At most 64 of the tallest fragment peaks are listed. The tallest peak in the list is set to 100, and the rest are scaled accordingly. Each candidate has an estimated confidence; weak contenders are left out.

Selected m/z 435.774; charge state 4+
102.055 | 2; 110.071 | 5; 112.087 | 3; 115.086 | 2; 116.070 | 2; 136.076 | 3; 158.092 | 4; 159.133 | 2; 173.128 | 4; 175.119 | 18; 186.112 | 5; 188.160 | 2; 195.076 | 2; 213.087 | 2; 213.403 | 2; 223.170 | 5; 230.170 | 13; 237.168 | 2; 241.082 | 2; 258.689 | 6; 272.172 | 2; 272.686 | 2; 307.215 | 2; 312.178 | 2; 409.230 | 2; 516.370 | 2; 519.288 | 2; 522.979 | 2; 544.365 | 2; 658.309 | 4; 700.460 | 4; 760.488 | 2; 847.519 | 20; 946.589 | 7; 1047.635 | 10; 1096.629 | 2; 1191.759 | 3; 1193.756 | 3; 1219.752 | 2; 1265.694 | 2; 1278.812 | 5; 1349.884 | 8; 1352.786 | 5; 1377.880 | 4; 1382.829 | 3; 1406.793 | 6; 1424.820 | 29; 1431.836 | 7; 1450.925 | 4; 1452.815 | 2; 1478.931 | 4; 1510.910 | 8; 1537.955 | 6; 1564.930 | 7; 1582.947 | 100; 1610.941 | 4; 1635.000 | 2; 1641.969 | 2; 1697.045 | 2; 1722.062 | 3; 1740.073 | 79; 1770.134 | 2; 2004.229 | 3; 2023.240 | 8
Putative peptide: (tmt)-GK(tmt)GYK(tmt)GVTSR
Confidence: probable
Explained intensity: 32%; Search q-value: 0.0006; Organism: Homo sapiens; Precursor neutral mass: 1739.067 Da; Order not fixed by the main ion series: G1-K2, G3-K5
Ions assigned:
112.087  imm R-NH3
136.076  imm Y
158.092  y1-NH3
175.119  y1
230.170  intact tag
519.288  y5
1096.629  y8
1278.812  b6
1349.884  a7
1377.880  b7
1450.925  a8
1478.931  b8
1740.073  parent

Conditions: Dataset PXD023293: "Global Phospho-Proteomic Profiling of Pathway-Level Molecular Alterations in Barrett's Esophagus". Source organism: Homo sapiens. Sample conditions: material: esophageal biopsy; multiplexed: Barrett's esophagus, paired adjacent normal and non-Barrett's control biopsies. The digesting enzyme was trypsin. The data come from Q Exactive HF-X. These are deconvoluted peaks, so an ion of higher charge, the precursor included, can appear at its 1+ m/z.